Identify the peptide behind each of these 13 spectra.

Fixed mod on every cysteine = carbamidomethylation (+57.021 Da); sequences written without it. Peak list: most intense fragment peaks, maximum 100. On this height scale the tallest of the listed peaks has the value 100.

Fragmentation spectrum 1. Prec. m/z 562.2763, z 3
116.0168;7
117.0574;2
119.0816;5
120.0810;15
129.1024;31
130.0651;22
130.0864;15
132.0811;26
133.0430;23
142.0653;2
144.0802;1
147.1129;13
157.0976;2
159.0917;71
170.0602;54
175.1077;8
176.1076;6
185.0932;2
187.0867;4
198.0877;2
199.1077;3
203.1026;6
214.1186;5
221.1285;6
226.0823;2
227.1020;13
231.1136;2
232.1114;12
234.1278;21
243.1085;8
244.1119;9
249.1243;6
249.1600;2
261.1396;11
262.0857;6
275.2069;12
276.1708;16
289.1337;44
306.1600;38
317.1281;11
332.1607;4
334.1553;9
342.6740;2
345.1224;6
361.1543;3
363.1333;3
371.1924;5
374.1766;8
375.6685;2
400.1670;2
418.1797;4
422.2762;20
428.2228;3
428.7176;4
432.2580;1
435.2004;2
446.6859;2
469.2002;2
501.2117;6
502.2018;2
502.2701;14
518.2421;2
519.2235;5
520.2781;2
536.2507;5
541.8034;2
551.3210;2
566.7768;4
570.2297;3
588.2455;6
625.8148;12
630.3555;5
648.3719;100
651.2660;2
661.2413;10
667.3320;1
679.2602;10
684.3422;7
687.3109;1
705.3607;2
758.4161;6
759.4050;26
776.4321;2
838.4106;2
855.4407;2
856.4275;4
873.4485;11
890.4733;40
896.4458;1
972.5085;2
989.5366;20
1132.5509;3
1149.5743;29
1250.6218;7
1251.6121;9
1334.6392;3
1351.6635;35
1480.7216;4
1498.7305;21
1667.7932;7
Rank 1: WFTTCVNQPEFKK
Assignment confidence: 99%
Mods: only the fixed ones
Calculated monoisotopic mass: 1683.8079 Da
Bonds covered: 12 of 12
Protein match: Elongation factor 1-gamma (NEMVEDRAFT_v1g178546, A7RIW1)
Neutral mass: 1683.807 Da
Peaks accounted for:
mz,ion
120.0810,Imm-F
129.1024,y1-H2O
130.0864,y1-NH3
133.0430,Imm-C(cam)
147.1129,y1
159.0917,Imm-W
175.1077,internal-TT-CO
185.0932,internal-TT-H2O
199.1077,internal-PE-CO
203.1026,internal-TT
214.1186,internal-VN
221.1285,internal-FT-CO
227.1020,internal-PE
231.1136,internal-FT-H2O
243.1085,internal-NQ
249.1243,internal-FT
262.0857,internal-TC
275.2069,y2
276.1708,internal-FK
306.1600,a2
334.1553,b2
345.1224,internal-TTC-H2O
361.1543,internal-TCV
363.1333,internal-TTC
422.2762,y3
435.2004,b3
502.2701,internal-PEFK
518.2421,b4-H2O
536.2507,b4
551.3210,y4
566.7768,y9-NH3^2+
625.8148,y10^2+
630.3555,y5-H2O
648.3719,y5
667.3320,y11-H2O^2+
758.4161,y6-H2O
759.4050,y6-NH3
776.4321,y6
873.4485,y7-NH3
890.4733,y7
972.5085,y8-NH3
989.5366,y8
1132.5509,y9-NH3
1149.5743,y9
1250.6218,y10
1334.6392,y11-NH3
1351.6635,y11
1480.7216,y12-H2O
1498.7305,y12

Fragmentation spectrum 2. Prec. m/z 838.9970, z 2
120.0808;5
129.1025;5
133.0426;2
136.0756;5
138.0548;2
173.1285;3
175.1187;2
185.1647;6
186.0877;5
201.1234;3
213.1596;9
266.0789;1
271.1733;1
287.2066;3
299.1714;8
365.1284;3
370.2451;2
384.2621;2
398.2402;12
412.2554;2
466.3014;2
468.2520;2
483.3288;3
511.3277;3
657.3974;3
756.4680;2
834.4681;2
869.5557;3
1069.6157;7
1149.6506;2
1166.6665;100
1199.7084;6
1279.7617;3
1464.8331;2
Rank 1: VIGQIPPWLNGTLLR
Assignment confidence: 90%
Mods: none
Calculated monoisotopic mass: 1675.9774 Da
Bonds covered: 5 of 14
Neutral mass: 1675.979 Da
Peaks accounted for:
mz,ion
175.1187,y1
185.1647,a2
186.0877,internal-GQ
213.1596,b2
271.1733,y2-NH3
299.1714,internal-IGQ
370.2451,a4
384.2621,y3-NH3
398.2402,b4
412.2554,internal-IGQI
483.3288,a5
511.3277,b5
1069.6157,y9
1149.6506,y10-NH3
1166.6665,y10
1279.7617,y11
1464.8331,y13

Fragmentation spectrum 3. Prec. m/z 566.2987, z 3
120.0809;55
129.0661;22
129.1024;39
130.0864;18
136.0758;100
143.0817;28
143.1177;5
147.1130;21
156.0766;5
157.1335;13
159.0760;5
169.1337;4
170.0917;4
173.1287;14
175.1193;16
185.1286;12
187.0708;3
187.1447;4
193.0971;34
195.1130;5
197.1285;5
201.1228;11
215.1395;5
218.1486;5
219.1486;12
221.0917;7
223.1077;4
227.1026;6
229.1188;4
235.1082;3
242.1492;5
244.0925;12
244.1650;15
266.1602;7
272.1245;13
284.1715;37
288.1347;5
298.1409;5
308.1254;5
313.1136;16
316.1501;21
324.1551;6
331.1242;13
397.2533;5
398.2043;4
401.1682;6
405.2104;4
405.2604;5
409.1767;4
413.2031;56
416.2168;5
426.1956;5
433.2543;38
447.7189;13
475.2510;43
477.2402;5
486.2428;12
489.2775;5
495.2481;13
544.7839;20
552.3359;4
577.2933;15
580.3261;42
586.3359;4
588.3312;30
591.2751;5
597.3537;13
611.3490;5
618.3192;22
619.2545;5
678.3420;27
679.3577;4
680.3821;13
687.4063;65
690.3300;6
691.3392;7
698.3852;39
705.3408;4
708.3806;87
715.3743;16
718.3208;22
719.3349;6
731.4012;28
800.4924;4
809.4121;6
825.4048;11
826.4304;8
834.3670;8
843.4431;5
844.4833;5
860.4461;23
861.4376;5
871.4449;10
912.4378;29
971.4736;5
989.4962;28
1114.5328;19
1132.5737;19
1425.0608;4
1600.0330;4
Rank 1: RYIFQYQSDVIHK
Assignment confidence: 99%
Mods: none
Calculated monoisotopic mass: 1695.8733 Da
Bonds covered: 9 of 12
Protein match: Vitellogenin (NEMVEDRAFT_v1g205229, A7S177)
Neutral mass: 1695.874 Da
Peaks accounted for:
mz,ion
120.0809,Imm-F
129.1024,y1-H2O
130.0864,y1-NH3
136.0758,Imm-Y
147.1130,y1
266.1602,y2-H2O
284.1715,y2
313.1136,internal-QSD-H2O
331.1242,internal-QSD
397.2533,y3
405.2104,y7-NH3^2+
405.2604,a3
433.2543,b3
486.2428,y8-H2O^2+
495.2481,y8^2+
580.3261,b4
611.3490,y5
680.3821,y6-H2O
698.3852,y6
708.3806,b5
809.4121,y7-NH3
826.4304,y7
843.4431,a6
871.4449,b6
989.4962,y8

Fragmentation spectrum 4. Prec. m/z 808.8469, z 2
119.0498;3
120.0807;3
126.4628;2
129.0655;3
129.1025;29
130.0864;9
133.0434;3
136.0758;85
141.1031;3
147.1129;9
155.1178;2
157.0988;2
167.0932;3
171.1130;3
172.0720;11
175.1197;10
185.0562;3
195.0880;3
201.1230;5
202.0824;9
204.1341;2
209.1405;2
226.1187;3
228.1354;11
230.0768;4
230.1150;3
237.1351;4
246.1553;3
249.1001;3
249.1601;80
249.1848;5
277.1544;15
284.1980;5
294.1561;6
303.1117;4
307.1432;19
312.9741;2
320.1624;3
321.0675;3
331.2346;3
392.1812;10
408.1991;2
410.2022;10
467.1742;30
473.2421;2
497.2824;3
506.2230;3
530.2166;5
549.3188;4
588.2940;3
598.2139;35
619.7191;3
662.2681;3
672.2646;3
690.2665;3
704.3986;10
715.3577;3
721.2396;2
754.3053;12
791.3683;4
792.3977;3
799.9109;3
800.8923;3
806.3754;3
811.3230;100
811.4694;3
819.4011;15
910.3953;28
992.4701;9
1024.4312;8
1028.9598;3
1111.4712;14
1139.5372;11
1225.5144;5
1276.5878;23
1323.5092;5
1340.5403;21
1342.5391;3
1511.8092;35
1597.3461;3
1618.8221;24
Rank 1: YIDNSNVGGVMCCK
Assignment confidence: 99%
Mods: only the fixed ones
Calculated monoisotopic mass: 1615.6793 Da
Bonds covered: 11 of 13
Protein match: MAM and LDL-receptor class A domain-containing protein (NEMVEDRAFT_v1g239043, A7RL31)
Neutral mass: 1615.679 Da
Peaks accounted for:
mz,ion
129.1025,y1-H2O
130.0864,y1-NH3
133.0434,Imm-C(cam)
136.0758,Imm-Y
147.1129,y1
157.0988,internal-VG
202.0824,internal-NS
230.0768,internal-DN
249.1601,a2
277.1544,b2
307.1432,y2
321.0675,internal-CC
392.1812,b3
467.1742,y3
506.2230,b4
598.2139,y4
690.2665,b6-NH3
754.3053,y6
806.3754,b7
811.3230,y7
910.3953,y8
1024.4312,y9
1111.4712,y10
1225.5144,y11
1323.5092,y12-NH3
1340.5403,y12

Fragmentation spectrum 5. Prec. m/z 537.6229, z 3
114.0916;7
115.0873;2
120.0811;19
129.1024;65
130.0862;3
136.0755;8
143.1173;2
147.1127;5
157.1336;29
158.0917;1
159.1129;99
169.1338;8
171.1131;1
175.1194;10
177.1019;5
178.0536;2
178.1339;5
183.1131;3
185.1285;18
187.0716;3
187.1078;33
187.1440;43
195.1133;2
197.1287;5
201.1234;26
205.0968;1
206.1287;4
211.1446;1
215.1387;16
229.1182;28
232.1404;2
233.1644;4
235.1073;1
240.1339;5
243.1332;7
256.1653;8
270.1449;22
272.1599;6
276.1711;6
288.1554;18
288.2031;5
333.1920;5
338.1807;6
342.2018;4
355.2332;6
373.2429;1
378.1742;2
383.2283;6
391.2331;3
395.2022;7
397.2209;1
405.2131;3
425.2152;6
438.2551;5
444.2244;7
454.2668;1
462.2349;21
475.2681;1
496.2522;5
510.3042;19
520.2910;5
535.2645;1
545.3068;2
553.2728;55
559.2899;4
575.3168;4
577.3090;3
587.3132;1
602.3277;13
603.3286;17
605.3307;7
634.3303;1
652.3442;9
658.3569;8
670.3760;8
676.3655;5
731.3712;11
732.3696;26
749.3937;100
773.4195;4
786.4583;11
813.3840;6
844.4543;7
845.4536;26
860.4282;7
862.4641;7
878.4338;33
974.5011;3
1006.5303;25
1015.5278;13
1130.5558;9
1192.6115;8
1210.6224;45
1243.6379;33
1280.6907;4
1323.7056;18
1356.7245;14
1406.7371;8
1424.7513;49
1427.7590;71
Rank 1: SVTIGFKEPVGTYGR
Assignment confidence: 99%
Mods: none
Calculated monoisotopic mass: 1609.8464 Da
Bonds covered: 13 of 14
Neutral mass: 1609.847 Da
Peaks accounted for:
mz,ion
120.0811,Imm-F
136.0755,Imm-Y
143.1173,internal-IG-CO
158.0917,y1-NH3
159.1129,a2
169.1338,internal-PV-CO
171.1131,internal-IG
175.1194,y1
177.1019,internal-GF-CO
183.1131,internal-VT-H2O
187.1078,b2
187.1440,internal-TI-CO
197.1287,internal-PV
201.1234,internal-VT
205.0968,internal-GF
215.1387,internal-TI
232.1404,y2
270.1449,b3-H2O
272.1599,internal-TIG
276.1711,internal-FK
288.1554,b3
333.1920,internal-GFK
378.1742,y3-NH3
383.2283,b4-H2O
395.2022,y3
405.2131,internal-FKE
454.2668,internal-KEPV
462.2349,internal-GFKE
496.2522,y4
535.2645,y5-H2O
553.2728,y5
577.3090,y10^2+
587.3132,b6-H2O
605.3307,b6
634.3303,y6-H2O
652.3442,y6
732.3696,y7-NH3
749.3937,y7
844.4543,b8-H2O
860.4282,y8-H2O
862.4641,b8
878.4338,y8
1006.5303,y9
1192.6115,y11-H2O
1210.6224,y11
1323.7056,y12
1406.7371,y13-H2O
1424.7513,y13

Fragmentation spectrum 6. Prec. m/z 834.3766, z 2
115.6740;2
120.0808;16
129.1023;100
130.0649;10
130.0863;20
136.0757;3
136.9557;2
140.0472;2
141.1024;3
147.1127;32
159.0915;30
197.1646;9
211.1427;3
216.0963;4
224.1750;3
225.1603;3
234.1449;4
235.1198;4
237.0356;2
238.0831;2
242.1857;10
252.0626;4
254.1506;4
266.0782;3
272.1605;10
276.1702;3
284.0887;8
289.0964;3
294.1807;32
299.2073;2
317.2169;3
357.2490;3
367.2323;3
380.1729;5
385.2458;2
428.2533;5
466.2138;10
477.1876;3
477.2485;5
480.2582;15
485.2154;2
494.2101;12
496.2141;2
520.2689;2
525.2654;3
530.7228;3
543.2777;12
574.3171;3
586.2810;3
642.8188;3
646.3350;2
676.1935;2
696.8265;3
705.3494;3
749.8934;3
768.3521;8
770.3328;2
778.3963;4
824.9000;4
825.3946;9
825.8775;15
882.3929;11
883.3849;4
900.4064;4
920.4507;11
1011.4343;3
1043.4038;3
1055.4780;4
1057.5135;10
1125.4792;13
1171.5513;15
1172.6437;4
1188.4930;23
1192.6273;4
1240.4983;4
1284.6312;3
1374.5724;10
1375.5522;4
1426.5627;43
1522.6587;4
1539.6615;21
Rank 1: KLGEDNENCQWFK
Assignment confidence: 99%
Mods: only the fixed ones
Calculated monoisotopic mass: 1666.7410 Da
Bonds covered: 12 of 12
Protein match: Uncharacterized protein (NEMVEDRAFT_v1g49232, A7T9B2)
Neutral mass: 1666.739 Da
Peaks accounted for:
mz,ion
120.0808,Imm-F
129.1023,y1-H2O
130.0863,y1-NH3
147.1127,y1
159.0915,Imm-W
224.1750,b2-H2O
225.1603,b2-NH3
242.1857,b2
276.1702,y2-H2O
289.0964,internal-CQ
294.1807,y2
299.2073,b3
428.2533,b4
480.2582,y3
525.2654,b5-H2O
530.7228,b9^2+
543.2777,b5
768.3521,y5
770.3328,y12^2+
882.3929,y6
883.3849,b8-NH3
900.4064,b8
1011.4343,y7
1043.4038,b9-NH3
1125.4792,y8
1188.4930,b10
1240.4983,y9
1374.5724,b11
1426.5627,y11
1539.6615,y12

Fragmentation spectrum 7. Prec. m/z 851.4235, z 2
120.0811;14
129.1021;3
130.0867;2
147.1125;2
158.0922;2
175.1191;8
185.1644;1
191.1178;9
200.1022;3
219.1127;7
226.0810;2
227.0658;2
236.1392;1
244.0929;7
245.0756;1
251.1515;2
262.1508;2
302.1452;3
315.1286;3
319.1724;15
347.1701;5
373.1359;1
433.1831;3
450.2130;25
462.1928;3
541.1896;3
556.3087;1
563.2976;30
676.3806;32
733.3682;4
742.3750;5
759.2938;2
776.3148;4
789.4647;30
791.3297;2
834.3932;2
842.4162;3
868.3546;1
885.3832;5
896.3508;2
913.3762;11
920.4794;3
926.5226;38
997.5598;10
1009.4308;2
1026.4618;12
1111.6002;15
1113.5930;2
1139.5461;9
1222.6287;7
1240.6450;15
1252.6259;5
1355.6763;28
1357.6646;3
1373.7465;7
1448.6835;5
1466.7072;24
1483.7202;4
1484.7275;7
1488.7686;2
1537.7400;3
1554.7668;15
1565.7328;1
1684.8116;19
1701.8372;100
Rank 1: FAQDENAHLIIMGSR
Assignment confidence: 99%
Mods: none
Calculated monoisotopic mass: 1700.8304 Da
Bonds covered: 14 of 14
Protein match: UspA domain-containing protein (NEMVEDRAFT_v1g244537, A7SDN9)
Neutral mass: 1700.832 Da
Peaks accounted for:
mz,ion
120.0811,Imm-F
158.0922,y1-NH3
175.1191,y1
191.1178,a2
200.1022,internal-AQ
219.1127,b2
227.0658,internal-DE-H2O
244.0929,internal-QD
245.0756,internal-DE
251.1515,internal-HL
262.1508,y2
302.1452,y3-NH3
315.1286,internal-AQD
319.1724,y3
347.1701,b3
373.1359,internal-QDE
433.1831,y4-NH3
450.2130,y4
462.1928,b4
556.3087,y10^2+
563.2976,y5
676.3806,y6
733.3682,y13-H2O^2+
742.3750,y13^2+
759.2938,b7-NH3
776.3148,b7
789.4647,y7
842.4162,precursor-H2O^2+
885.3832,a8
896.3508,b8-NH3
913.3762,b8
926.5226,y8
997.5598,y9
1009.4308,b9-NH3
1026.4618,b9
1111.6002,y10
1139.5461,b10
1222.6287,y11-H2O
1240.6450,y11
1252.6259,b11
1355.6763,y12
1466.7072,y13-NH3
1483.7202,y13
1484.7275,y13 M+1
1537.7400,y14-NH3
1554.7668,y14
1701.8372,precursor

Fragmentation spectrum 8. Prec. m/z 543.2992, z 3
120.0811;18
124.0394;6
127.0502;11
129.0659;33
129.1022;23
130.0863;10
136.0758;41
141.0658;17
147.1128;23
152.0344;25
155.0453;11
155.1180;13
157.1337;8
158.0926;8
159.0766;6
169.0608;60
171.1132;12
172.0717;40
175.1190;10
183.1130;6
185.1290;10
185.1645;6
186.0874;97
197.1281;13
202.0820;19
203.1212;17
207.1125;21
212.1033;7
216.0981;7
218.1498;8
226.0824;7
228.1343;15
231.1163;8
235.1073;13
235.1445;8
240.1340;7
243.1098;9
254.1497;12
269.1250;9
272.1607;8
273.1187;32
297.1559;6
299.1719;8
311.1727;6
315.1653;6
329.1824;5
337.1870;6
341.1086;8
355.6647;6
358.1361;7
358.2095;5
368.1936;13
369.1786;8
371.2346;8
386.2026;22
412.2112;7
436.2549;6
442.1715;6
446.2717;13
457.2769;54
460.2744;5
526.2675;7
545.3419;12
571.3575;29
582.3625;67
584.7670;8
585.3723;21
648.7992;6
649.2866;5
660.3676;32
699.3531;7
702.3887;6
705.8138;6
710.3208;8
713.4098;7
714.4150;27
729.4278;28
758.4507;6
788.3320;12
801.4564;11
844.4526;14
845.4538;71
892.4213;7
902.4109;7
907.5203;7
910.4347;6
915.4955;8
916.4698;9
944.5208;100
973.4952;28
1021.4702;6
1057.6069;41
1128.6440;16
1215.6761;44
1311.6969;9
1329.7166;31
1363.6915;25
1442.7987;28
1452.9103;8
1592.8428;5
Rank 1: GQLNSAIVMEKPNVK
Assignment confidence: 99%
Mods: none
Calculated monoisotopic mass: 1626.8763 Da
Bonds covered: 11 of 14
Protein match: vesicle-fusing ATPase (NEMVEDRAFT_v1g245819, A7SK75)
Neutral mass: 1626.876 Da
Peaks accounted for:
mz,ion
129.1022,y1-H2O
130.0863,y1-NH3
147.1128,y1
158.0926,a2
169.0608,b2-NH3
186.0874,b2
254.1497,internal-SAI-H2O
272.1607,internal-SAI
273.1187,internal-NSA
297.1559,internal-LNS-H2O
299.1719,b3
311.1727,internal-PNV
315.1653,internal-LNS
386.2026,internal-LNSA
457.2769,y4
585.3723,y5
714.4150,y6
845.4538,y7
944.5208,y8
1057.6069,y9
1128.6440,y10
1215.6761,y11
1311.6969,y12-H2O
1329.7166,y12
1442.7987,y13

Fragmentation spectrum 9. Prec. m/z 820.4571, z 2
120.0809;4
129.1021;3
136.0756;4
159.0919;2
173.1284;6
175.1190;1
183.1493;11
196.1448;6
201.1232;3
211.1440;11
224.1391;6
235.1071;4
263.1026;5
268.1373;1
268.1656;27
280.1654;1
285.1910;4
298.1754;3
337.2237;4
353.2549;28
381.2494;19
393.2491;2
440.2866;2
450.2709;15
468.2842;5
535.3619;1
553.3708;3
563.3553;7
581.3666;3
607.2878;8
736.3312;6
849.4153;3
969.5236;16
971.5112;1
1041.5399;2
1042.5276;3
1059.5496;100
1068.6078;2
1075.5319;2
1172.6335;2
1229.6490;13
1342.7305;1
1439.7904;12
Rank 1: SLPLGIPLIEGGMNTK
Assignment confidence: 99%
Mods: none
Calculated monoisotopic mass: 1638.9015 Da
Bonds covered: 8 of 15
Protein match: NADH dehydrogenase [ubiquinone] 1 alpha subcomplex subunit 9, mitochondrial (NEMVEDRAFT_v1g246453, A7SNV3)
Neutral mass: 1638.900 Da
Peaks accounted for:
mz,ion
129.1021,y1-H2O
173.1284,a2
183.1493,internal-LP-CO
201.1232,b2
211.1440,internal-LP
268.1656,internal-PLG
280.1654,b3-H2O
298.1754,b3
381.2494,internal-LPLG
393.2491,b4-H2O
440.2866,a5
450.2709,b5-H2O
468.2842,b5
553.3708,a6
563.3553,b6-H2O
581.3666,b6
607.2878,y6
736.3312,y7
849.4153,y8
1041.5399,y10-H2O
1042.5276,y10-NH3
1059.5496,y10
1172.6335,y11
1229.6490,y12
1342.7305,y13
1439.7904,y14

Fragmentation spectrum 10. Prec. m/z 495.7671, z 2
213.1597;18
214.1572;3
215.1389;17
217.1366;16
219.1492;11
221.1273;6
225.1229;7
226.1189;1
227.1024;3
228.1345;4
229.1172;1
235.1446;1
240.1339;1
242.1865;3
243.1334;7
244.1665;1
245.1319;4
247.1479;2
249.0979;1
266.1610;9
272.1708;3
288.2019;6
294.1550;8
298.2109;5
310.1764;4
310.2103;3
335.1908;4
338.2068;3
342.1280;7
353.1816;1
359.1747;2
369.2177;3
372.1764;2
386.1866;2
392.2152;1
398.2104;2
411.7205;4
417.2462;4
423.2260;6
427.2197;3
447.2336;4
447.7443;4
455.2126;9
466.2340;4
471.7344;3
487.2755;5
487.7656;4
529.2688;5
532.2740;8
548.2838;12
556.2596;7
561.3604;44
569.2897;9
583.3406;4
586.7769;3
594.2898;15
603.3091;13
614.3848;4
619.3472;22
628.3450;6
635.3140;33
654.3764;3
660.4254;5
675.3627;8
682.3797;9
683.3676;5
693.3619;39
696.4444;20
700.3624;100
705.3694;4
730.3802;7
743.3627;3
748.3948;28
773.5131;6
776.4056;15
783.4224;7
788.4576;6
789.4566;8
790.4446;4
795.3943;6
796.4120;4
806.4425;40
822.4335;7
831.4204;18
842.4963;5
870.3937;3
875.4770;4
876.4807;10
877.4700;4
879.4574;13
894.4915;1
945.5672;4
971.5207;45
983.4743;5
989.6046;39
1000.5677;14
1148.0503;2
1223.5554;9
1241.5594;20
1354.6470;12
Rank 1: EIISTWNK
Assignment confidence: 90%
Mods: none
Calculated monoisotopic mass: 989.5182 Da
Bonds covered: 5 of 7
Protein match: (S)-3-amino-2-methylpropionate transaminase (NEMVEDRAFT_v1g227385, A7SPT6)
Neutral mass: 989.520 Da
Peaks accounted for:
mz,ion
215.1389,a2
225.1229,b2-H2O
243.1334,b2
338.2068,b3-H2O
447.2336,y3
548.2838,y4
635.3140,y5
730.3802,b6
748.3948,y6

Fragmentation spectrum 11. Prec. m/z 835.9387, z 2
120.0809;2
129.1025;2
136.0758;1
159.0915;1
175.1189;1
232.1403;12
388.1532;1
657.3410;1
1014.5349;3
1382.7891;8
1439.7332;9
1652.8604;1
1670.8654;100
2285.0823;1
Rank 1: [Acetyl]-MDVLRPSVVWVDGR
Assignment confidence: 90%
Mods: acetylation on the N-terminus
Calculated monoisotopic mass: 1669.8610 Da
Bonds covered: 5 of 13
Protein match: K Homology domain-containing protein (NEMVEDRAFT_v1g142990, A7T2D7)
Neutral mass: 1669.863 Da
Peaks accounted for:
mz,ion
159.0915,Imm-W
175.1189,y1
232.1403,y2
388.1532,b3
657.3410,b5
1014.5349,y9
1382.7891,y12
1439.7332,b12
1670.8654,precursor

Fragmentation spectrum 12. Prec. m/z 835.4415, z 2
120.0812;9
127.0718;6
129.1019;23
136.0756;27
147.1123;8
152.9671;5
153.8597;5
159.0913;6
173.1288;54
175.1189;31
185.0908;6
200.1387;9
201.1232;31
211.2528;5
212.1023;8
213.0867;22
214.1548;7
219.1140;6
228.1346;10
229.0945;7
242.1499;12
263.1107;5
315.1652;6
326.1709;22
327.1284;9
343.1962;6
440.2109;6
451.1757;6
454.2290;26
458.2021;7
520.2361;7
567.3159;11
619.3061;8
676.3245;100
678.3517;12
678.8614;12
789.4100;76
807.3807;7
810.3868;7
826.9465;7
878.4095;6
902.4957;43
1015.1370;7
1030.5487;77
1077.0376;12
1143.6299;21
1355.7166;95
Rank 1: SLNPDIQIIGVESER
Assignment confidence: 99%
Mods: none
Calculated monoisotopic mass: 1668.8683 Da
Bonds covered: 10 of 14
Protein match: L-serine deaminase (NEMVEDRAFT_v1g84834, A7RKN0)
Neutral mass: 1668.868 Da
Peaks accounted for:
mz,ion
173.1288,a2
175.1189,y1
185.0908,internal-PD-CO
200.1387,internal-LN-CO
201.1232,b2
212.1023,internal-NP
213.0867,internal-PD
214.1548,internal-IQ-CO
228.1346,internal-LN
242.1499,internal-IQ
315.1652,b3
326.1709,internal-PDI
327.1284,internal-NPD
440.2109,internal-LNPD
454.2290,internal-PDIQ
520.2361,y4
567.3159,internal-PDIQI
619.3061,y5
676.3245,y6
789.4100,y7
902.4957,y8
1030.5487,y9
1143.6299,y10
1355.7166,y12

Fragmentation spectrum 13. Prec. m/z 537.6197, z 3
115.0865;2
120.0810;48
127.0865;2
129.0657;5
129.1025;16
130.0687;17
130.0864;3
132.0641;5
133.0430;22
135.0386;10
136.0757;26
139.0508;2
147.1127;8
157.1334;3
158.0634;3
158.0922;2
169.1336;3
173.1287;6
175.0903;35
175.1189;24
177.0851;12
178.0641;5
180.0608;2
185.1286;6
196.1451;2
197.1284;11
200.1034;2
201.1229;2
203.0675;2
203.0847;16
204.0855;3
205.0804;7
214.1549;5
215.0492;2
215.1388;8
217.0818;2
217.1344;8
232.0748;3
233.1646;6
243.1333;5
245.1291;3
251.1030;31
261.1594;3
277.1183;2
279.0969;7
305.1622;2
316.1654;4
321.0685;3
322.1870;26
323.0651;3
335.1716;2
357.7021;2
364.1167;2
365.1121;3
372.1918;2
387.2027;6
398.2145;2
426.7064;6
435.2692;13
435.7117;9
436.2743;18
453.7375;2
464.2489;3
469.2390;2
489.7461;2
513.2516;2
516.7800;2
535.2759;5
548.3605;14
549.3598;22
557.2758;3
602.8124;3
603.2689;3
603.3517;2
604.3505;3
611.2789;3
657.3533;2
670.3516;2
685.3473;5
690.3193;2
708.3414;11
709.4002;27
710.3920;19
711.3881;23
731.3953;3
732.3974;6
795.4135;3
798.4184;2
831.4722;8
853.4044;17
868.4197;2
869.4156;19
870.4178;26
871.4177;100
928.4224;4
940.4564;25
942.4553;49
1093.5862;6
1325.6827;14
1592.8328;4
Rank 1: QLFEGLQFLHNHK
Assignment confidence: 90%
Mods: none
Calculated monoisotopic mass: 1609.8365 Da
Bonds covered: 6 of 12
Protein match: Protein kinase domain-containing protein (NEMVEDRAFT_v1g82599, A7RIM4)
Neutral mass: 1609.837 Da
Peaks accounted for:
mz,ion
120.0810,Imm-F
129.1025,y1-H2O
130.0864,y1-NH3
147.1127,y1
214.1549,a2
316.1654,y5-NH3^2+
372.1918,b3-NH3
398.2145,y3
453.7375,y7-NH3^2+
535.2759,y4
557.2758,b5-H2O
602.8124,y10-H2O^2+
670.3516,b6-H2O
685.3473,y11^2+
795.4135,y6
798.4184,b7-H2O
1093.5862,y9

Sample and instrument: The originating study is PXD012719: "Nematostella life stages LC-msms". Sampled organism(s): Nematostella vectensis. Enzymatic digestion was performed using trypsin. Acquisition instrument: Q Exactive. Peaks come from MaxQuant's processed lists, in which most multiply charged fragments are given as 1+.